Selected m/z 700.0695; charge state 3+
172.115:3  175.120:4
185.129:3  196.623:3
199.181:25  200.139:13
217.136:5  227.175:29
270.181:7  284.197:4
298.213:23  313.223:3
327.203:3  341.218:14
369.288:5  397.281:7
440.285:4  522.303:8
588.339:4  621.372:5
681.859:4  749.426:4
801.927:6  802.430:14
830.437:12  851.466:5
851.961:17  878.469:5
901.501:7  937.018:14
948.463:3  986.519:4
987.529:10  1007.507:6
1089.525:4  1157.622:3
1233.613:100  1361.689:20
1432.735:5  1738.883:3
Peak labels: 175.12 y1; 522.30 y4; 621.37 y5; 749.43 y6; 878.47 y7; 1007.51 y8; 1233.61 y10; 1361.69 y11; 1432.74 y12; 801.93 y14++; 851.47 y15++; 227.18 b2; 298.21 b3; 397.28 b4; 199.18 a2; 369.29 a4; 185.13 int LA; 200.14 int AK; 270.18 int AVV; 284.20 int LAV; 313.22 int LAK; 327.20 int AVVG; 341.22 int VGLA
Proposed peptide: LLAVVGLAKPEEEQVALYR (confidence 99%)
PTMs: none
Chemical formula: C96H160N24O28
Calculated monoisotopic mass: 2097.1834 Da
Intensity explained: 73%
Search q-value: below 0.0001
Taxon: Sordaria macrospora
Neutral mass: 2097.187 Da
Termini: one end was not made by the enzyme

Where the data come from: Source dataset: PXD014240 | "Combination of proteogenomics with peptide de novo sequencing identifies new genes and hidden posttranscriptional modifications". Taxonomy: Sordaria macrospora. Digestion was done with trypsin.